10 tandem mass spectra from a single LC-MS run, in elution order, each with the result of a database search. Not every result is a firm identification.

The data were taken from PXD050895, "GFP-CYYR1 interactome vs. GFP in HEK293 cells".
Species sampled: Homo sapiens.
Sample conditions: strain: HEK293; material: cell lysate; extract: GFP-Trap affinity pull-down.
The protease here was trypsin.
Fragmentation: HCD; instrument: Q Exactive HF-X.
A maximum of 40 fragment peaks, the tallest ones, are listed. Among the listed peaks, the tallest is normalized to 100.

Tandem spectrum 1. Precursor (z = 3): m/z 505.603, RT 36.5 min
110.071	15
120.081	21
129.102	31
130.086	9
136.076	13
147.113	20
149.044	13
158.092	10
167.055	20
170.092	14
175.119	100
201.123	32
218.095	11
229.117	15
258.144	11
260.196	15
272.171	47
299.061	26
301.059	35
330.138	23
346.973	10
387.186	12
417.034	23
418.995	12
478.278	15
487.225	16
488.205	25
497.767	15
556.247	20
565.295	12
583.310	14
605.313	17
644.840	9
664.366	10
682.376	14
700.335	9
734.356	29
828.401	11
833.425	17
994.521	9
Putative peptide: EKEPVVVETVEEK, 99%
Fragment matches: y1-H2O 129.102, y1-NH3 130.086, y1 147.113, b2 258.144, b3 387.186, b5-H2O 565.295, b5 583.310, y5 605.313, b6-H2O 664.366, b6 682.376, y6 734.356, y7 833.425

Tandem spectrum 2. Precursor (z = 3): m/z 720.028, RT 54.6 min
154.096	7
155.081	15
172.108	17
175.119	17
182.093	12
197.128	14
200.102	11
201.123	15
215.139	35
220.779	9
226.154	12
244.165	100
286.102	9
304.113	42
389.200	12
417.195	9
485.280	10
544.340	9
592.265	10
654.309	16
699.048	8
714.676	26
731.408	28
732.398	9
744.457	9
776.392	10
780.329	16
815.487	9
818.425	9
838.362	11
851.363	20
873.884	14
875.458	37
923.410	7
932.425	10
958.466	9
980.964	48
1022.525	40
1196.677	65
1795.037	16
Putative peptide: EIEDAEKYSFMATVTKAPK, 90%
Fragment matches: a2 215.139, y2-H2O 226.154, y2 244.165, y5 544.340, y7 744.457, y8 815.487, y17++ 958.466

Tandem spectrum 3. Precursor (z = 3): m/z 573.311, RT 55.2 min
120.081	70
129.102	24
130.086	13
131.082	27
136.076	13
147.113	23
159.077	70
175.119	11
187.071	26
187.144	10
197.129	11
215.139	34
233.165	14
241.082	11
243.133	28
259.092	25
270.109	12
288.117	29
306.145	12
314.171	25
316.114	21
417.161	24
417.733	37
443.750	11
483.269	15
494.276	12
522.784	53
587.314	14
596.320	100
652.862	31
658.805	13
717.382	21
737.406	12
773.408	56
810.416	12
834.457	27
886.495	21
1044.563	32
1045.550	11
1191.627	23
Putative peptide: LEALQESLPPALHGSR, 90%
Fragment matches: y1 175.119, a2 215.139, b2 243.133, b3 314.171, y8++ 417.733, y7 737.406, y8 834.457
Apparently also in the isolation window: TGEEIFGTIGMRPNAK/3 at m/z 574.30, with y1 147.113, b2 159.077, b3 288.117, b4 417.161, y7 773.408, y8 886.495, y10 1044.563, y11 1191.627

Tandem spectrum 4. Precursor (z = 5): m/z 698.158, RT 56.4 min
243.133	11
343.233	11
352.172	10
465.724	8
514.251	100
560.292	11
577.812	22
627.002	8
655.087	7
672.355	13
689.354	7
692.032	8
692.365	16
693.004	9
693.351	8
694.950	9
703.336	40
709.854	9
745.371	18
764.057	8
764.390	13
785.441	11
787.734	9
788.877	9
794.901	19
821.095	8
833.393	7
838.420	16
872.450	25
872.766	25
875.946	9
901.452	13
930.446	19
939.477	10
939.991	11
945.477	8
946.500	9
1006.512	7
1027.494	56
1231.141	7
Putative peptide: TKLEEALSPEVLELRNESGGHAVPPGSETHFR, 90%
Fragment matches: LE internal 243.133, b3 343.233, y8++ 465.724, y9++ 514.251, y4 560.292, b6 672.355, b21+++ 764.057, b21+++ iso1 764.390, b7 785.441, b22+++ 787.734, y7 833.393, y24+++ 872.450, y25+++ 901.452, y8 930.446, y9 1027.494

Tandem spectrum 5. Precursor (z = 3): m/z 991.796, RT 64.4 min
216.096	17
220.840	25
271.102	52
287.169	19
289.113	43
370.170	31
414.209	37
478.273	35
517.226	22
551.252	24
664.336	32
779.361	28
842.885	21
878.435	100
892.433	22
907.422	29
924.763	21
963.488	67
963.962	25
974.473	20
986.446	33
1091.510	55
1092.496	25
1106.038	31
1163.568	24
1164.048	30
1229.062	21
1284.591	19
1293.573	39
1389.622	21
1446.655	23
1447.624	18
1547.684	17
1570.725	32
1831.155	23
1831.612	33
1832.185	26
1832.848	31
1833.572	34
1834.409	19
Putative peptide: SNSVEMDWVLKHTGPNSPDTANDGFVR, 90%
Fragment matches: b3-H2O 271.102, b3 289.113, b4-H2O 370.170, y4 478.273, b5 517.226, y16++ 842.885, y25+++ 924.763, y18++ 963.488, y10 1091.510, y20++ 1106.038, y21++ 1163.568, y22++ 1229.062, y23-H2O++ 1284.591, y13 1389.622, y14 1446.655, y15 1547.684

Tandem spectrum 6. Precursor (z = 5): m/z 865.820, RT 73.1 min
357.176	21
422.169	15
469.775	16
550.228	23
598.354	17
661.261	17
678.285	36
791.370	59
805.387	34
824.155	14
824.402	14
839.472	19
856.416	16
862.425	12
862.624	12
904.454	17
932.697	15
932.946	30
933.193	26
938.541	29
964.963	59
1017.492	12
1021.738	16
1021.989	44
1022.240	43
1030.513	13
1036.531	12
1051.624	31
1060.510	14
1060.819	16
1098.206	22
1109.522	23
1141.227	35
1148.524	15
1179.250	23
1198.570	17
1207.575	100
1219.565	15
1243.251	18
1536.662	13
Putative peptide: LKNEIPNSHILDQYRNASNPLAHYDTTADEILQQCDGK, 90%
Fragment matches: NEI internal 357.176, y4 422.169, y5 550.228, b5 598.354, y6-NH3 661.261, y6 678.285, y7 791.370, precursor-NH3^5 862.425, precursor-NH3^5 iso1 862.624, y8 904.454, b29+++ 1098.206, y10 1148.524, y11 1219.565, y33+++ 1243.251

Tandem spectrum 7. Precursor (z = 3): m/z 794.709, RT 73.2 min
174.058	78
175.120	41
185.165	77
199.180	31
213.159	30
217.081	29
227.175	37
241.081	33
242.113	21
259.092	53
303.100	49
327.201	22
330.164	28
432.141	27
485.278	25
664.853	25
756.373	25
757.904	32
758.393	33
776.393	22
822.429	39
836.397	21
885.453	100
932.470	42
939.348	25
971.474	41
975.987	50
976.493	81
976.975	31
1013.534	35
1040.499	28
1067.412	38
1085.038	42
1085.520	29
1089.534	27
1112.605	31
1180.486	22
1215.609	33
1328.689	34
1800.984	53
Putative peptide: [Acetyl]-MEESGYESVLCVKPDVHVYR, 99%
Fragment matches: b1 174.058, y1 175.120, VL-CO internal 185.165, VL internal 213.159, ES internal 217.081, EE-H2O internal 241.081, EE internal 259.092, b2 303.100, b3 432.141, y11++ 664.853, y13++ 757.904, y14++ 822.429, y7 885.453, y16++ 932.470, y17++ 975.987, y17++ iso1 976.493, y8 1013.534, y18++ 1040.499, y9 1112.605, y10 1215.609, y11 1328.689

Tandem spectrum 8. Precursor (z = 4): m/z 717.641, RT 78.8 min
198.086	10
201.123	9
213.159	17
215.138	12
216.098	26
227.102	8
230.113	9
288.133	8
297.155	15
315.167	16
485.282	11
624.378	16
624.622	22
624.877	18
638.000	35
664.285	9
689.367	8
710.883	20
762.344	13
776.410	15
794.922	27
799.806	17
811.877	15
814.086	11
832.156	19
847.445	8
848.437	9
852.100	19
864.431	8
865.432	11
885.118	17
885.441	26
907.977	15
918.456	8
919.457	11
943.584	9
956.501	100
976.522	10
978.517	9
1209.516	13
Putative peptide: NTVLLTWKPPEPAPETPFIYRLER, 90%
Fragment matches: b2-H2O 198.086, TV internal 201.123, VL internal 213.159, LT internal 215.138, b2 216.098, PE internal 227.102, TW internal 288.133, b3-H2O 297.155, b3 315.167, b6-H2O 624.378, y16+++ 638.000, y11++ 710.883, y19+++ 776.410, y13++ 794.922, y15++ 907.977, y16++ 956.501

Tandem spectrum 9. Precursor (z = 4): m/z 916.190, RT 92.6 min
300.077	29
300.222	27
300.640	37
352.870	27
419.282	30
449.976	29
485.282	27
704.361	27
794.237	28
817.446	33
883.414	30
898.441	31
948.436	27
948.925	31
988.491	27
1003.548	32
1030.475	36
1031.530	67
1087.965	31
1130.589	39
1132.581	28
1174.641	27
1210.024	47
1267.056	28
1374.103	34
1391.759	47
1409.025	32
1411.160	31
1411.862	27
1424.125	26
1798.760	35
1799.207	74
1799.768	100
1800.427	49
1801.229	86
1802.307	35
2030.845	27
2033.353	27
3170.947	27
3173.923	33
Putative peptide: LKAEDFIVDVINMDYGMQEKNPIDHVSFYCK, 60% / none of these, 40%
Fragment matches: b6 704.361, b7 817.446, y7 883.414, y16++ 948.436, a9 1003.548, b9 1031.530, b10 1130.589, y20++ 1210.024

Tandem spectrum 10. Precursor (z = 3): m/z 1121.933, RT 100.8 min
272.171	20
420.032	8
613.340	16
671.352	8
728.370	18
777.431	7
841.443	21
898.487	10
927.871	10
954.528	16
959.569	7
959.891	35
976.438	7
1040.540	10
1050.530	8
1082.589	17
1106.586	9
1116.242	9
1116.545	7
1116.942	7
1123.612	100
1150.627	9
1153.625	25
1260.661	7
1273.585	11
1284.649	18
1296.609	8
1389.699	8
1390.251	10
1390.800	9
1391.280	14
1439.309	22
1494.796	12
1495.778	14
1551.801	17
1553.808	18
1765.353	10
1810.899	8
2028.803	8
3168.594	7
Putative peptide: TIDEKEELRNILVGTTGPIMAQLLDNNLPR, 90%
Fragment matches: y2 272.171, y5 613.340, b11++ 671.352, y6 728.370, b13++ 777.431, y7 841.443, b16-NH3++ 898.487, y8 954.528, y9 1082.589, precursor-NH3+++ 1116.242, y10 1153.625, y11 1284.649, y13 1494.796, y14 1551.801